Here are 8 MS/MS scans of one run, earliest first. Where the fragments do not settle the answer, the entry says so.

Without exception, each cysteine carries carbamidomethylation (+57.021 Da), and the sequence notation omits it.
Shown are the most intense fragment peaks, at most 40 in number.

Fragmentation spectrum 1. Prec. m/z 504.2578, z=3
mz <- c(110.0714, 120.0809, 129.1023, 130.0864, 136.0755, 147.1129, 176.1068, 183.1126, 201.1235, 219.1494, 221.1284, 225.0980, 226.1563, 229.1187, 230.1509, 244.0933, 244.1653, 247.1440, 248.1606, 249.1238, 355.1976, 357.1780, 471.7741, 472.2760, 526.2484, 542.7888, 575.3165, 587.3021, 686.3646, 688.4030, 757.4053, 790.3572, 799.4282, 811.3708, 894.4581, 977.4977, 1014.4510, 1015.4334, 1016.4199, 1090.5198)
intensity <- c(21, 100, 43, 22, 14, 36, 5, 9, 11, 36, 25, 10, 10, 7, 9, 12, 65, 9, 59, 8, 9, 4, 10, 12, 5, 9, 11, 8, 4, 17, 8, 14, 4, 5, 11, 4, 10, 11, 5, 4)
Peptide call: IDQLM[Oxidation]HAVDVEPK - 99%
Mods: oxidation on M5; Calculated monoisotopic mass: 1509.7497 Da; Mass error: +1.2 ppm; Source protein: Aldehyde-alcohol dehydrogenase (adhE, A0AAX1K2M4); Precursor neutral mass: 1509.752 Da; Residues the ladder does not order: I1-D2, L4-M5, V10-E11
Fragment matches: 244.1653 (y2), 129.1023 (y1-H2O), 147.1129 (y1), 130.0864 (y1-NH3), 110.0714 (Imm-H), 472.2760 (y4), 201.1235 (a2), 894.4581 (y8), 226.1563 (y2-H2O), 355.1976 (y3-H2O), 757.4053 (y7), 587.3021 (y5), 229.1187 (b2), 357.1780 (b3), 686.3646 (y6), 977.4977 (y9-CH4SO)

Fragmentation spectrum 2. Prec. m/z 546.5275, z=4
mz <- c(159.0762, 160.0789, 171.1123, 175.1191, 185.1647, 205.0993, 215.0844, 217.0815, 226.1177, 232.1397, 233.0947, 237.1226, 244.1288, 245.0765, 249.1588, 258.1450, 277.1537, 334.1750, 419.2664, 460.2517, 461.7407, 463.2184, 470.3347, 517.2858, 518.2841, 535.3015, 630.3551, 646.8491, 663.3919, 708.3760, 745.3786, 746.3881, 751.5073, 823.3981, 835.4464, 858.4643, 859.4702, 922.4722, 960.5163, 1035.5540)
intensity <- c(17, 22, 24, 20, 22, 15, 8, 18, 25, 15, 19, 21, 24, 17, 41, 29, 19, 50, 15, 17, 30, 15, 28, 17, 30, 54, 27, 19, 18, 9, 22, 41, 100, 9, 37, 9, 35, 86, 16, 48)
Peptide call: IYGLEADESAVLSGDKPGPHK - 90%
Mods: none; Calculated monoisotopic mass: 2182.0906 Da; Mass error: -4.4 ppm; Source protein: Cysteine synthase (cysK, A0AAX1JZP6); Precursor neutral mass: 2182.081 Da; Residues the ladder does not order: I1-Y2, L4-E8, S9-V11, G14-D15, P17-K21
Fragment matches: 922.4722 (y9), 535.3015 (y5), 334.1750 (b3), 1035.5540 (y10), 249.1588 (a2), 835.4464 (y8), 461.7407 (y9(2+)), 518.2841 (y10(2+)), 258.1450 (internal-SAV), 646.8491 (y13(2+)), 277.1537 (b2), 663.3919 (y6), 463.2184 (internal-YGLE)

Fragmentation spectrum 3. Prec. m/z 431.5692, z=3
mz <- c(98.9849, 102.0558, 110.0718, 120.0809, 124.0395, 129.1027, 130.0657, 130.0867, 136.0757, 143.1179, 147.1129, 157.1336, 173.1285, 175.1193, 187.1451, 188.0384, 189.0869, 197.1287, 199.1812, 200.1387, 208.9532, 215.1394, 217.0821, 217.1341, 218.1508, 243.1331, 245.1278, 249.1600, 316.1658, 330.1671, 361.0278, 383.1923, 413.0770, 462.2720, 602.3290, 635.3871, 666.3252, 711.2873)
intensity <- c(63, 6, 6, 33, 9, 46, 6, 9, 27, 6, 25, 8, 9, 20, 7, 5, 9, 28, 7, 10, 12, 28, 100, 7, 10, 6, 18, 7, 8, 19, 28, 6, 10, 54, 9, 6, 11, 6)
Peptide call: ELLTGLGM[Oxidation]PFAK - 90%
Mods: oxidation on M8; Calculated monoisotopic mass: 1291.6846 Da; Mass error: +0.9 ppm; Source protein: Large ribosomal subunit protein uL5 (rplE, Q8DS25); Precursor neutral mass: 1291.686 Da; Residues the ladder does not order: E1-L2, L3-L6, G7-M8, P9-F10
Fragment matches: 462.2720 (y4), 129.1027 (y1-H2O), 120.0809 (Imm-F), 215.1394 (a2), 147.1129 (y1), 666.3252 (y6), 218.1508 (y2), 200.1387 (y2-H2O), 130.0867 (y1-NH3), 602.3290 (y6-CH4SO), 316.1658 (internal-PFA), 102.0558 (a1), 243.1331 (b2)

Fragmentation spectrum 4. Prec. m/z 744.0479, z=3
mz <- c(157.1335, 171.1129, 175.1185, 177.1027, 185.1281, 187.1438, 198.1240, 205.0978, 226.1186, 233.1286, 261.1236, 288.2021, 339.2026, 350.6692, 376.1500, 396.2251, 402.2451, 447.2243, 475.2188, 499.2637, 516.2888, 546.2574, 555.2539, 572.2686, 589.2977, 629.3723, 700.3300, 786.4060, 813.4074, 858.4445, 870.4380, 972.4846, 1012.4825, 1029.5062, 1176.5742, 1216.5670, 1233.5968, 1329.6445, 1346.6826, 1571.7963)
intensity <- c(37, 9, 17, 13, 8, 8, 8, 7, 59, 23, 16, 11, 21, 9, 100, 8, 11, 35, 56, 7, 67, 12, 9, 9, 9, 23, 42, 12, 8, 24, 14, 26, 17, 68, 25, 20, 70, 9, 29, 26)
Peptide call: AIPYDVPQIGFGNDNINNLR - 99%
Mods: none; Calculated monoisotopic mass: 2229.1178 Da; Mass error: +1.8 ppm; Source protein: Alpha-1,4 glucan phosphorylase (IGS65_001035, A0AAX1K3M9); Precursor neutral mass: 2229.122 Da; Residues the ladder does not order: A1-I2, P3-V6, P7-Q8, D14-N15
Fragment matches: 376.1500 (internal-PYD), 1233.5968 (y11), 1029.5062 (y9), 516.2888 (y4), 226.1186 (internal-PQ), 475.2188 (internal-PYDV), 700.3300 (internal-PYDVPQ), 157.1335 (a2), 1346.6826 (y12), 1571.7963 (y14), 972.4846 (y8), 1176.5742 (y10), 858.4445 (y7), 233.1286 (internal-PY-CO), 629.3723 (y5), 339.2026 (internal-PQI), 1216.5670 (y11-NH3), 1012.4825 (y9-NH3), 175.1185 (y1), 261.1236 (internal-PY), 177.1027 (internal-GF-CO), 786.4060 (y14(2+)), 288.2021 (y2), 402.2451 (y3), 572.2686 (internal-PYDVP), 171.1129 (internal-IG), 1329.6445 (y12-NH3), 185.1281 (b2), 198.1240 (internal-PQ-CO), 396.2251 (internal-PQIG), 499.2637 (y4-NH3), 205.0978 (internal-GF)

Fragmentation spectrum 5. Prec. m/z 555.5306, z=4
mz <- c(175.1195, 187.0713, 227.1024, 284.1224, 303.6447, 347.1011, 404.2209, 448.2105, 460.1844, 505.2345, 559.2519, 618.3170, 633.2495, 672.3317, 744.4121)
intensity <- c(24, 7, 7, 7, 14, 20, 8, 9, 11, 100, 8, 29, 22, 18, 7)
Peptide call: VLCADLLAPEGYGEIIGGSER - 90%
Mods: only the fixed ones; Calculated monoisotopic mass: 2218.0940 Da; Mass error: -0.3 ppm; Source protein: Asparagine--tRNA ligase (asnS, Q8DTM2); Precursor neutral mass: 2218.093 Da; Residues the ladder does not order: V1-D5, L7-I15, G18-E20
Fragment matches: 505.2345 (y5), 618.3170 (y6), 175.1195 (y1), 633.2495 (internal-PEGYGE), 347.1011 (internal-CAD), 672.3317 (b6), 460.1844 (internal-LCAD), 448.2105 (y4), 559.2519 (b5), 227.1024 (internal-PE), 187.0713 (internal-AD), 284.1224 (internal-PEG)

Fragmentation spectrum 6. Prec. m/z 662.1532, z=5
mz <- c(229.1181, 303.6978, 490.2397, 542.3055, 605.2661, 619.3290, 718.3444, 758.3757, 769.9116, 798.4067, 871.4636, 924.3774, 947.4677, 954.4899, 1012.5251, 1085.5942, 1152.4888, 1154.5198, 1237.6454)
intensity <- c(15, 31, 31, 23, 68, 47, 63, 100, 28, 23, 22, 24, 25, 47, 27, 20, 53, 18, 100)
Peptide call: ARGASVTDITILIVAADDGVMPQTIEAINHSK - 60%
Precursor neutral mass: 3305.730 Da
Fragment matches: 1237.6454 (y11), 758.3757 (b8), 954.4899 (b10-H2O), 619.3290 (y11(2+)), 1012.5251 (y9), 798.4067 (y7), 542.3055 (b6), 871.4636 (b9), 1085.5942 (b11), 229.1181 (internal-DI)
Another precursor seems to contribute: AHWDLGEDLDILDWER, charge 3, m/z 661.64; its peaks: 490.2397 (y3), 605.2661 (y4), 718.3444 (y5), 924.3774 (b8), 1152.4888 (b10)

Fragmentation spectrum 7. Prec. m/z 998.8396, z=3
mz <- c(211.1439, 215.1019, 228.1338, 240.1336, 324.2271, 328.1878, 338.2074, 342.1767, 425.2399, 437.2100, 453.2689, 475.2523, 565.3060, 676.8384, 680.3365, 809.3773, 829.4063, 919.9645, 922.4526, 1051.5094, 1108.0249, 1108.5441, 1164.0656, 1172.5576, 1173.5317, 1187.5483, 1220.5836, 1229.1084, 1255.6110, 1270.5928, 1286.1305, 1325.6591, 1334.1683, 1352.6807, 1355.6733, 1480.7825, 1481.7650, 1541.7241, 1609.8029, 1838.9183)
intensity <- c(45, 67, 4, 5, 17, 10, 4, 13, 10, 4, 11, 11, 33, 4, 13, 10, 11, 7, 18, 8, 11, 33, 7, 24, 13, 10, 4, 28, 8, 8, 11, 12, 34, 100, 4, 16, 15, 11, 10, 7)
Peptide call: DVLPIIENFDTQEKPFSVLEDKFDR - 99%
Mods: none; Calculated monoisotopic mass: 2993.5022 Da; Mass error: -1.8 ppm; Source protein: Septation ring formation regulator EzrA (ezrA, Q8DTQ3); Precursor neutral mass: 2993.497 Da; Residues the ladder does not order: D1-V2, N8-D10, T11-Q12, S17-V18, F23-R25
Fragment matches: 1352.6807 (y11), 215.1019 (b2), 211.1439 (internal-LP), 1334.1683 (y22(2+)), 565.3060 (y4), 1108.5441 (y9), 1229.1084 (y20(2+)), 1172.5576 (y19(2+)), 922.4526 (y7), 324.2271 (internal-LPI), 1480.7825 (y12), 680.3365 (y5), 1325.6591 (y22-NH3(2+)), 453.2689 (internal-PIIE), 1108.0249 (y18(2+)), 425.2399 (b4), 809.3773 (y6), 328.1878 (b3), 1609.8029 (y13), 1255.6110 (y10), 919.9645 (y15(2+)), 1164.0656 (y19-NH3(2+)), 1838.9183 (y15), 1220.5836 (y20-NH3(2+)), 437.2100 (y3), 676.8384 (y11(2+))

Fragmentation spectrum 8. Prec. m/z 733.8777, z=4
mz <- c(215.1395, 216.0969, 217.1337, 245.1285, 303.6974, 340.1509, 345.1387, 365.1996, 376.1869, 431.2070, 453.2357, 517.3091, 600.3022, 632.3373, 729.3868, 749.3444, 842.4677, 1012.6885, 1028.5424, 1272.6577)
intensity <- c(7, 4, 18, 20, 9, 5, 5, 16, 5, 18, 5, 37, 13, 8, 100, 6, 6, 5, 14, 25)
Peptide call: ELDLFMISQEVGQGLPFWLPDGATIR - 90%
Mods: none; Calculated monoisotopic mass: 2931.4841 Da; Mass error: -0.8 ppm; Source protein: Threonine--tRNA ligase (thrS, Q8DT12); Precursor neutral mass: 2931.482 Da; Residues the ladder does not order: E1-M6, I7-L15, P16-F17, G22-R26
Fragment matches: 729.3868 (y7), 517.3091 (y5), 1272.6577 (y11), 245.1285 (internal-MI), 431.2070 (internal-PFW), 217.1337 (internal-MI-CO), 365.1996 (y7(2+)), 1028.5424 (y9), 600.3022 (b5-H2O), 632.3373 (y6), 215.1395 (a2), 842.4677 (y8), 749.3444 (b6), 376.1869 (internal-DLF), 453.2357 (b4-H2O), 340.1509 (b3-H2O), 345.1387 (internal-SQE), 216.0969 (internal-SQ)

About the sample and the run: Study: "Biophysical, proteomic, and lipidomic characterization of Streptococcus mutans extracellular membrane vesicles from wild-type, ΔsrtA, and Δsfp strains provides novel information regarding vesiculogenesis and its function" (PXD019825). Sample organism: Streptococcus mutans serotype C. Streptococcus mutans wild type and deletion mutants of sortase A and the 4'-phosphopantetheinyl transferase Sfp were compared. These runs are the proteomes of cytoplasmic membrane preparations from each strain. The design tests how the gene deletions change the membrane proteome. Experimental condition: material: cytoplasmic membrane; medium: Terleckyj defined medium; genotype: srtA deletion. Proteolytic enzyme: trypsin. Instrument for these spectra: Q Exactive HF.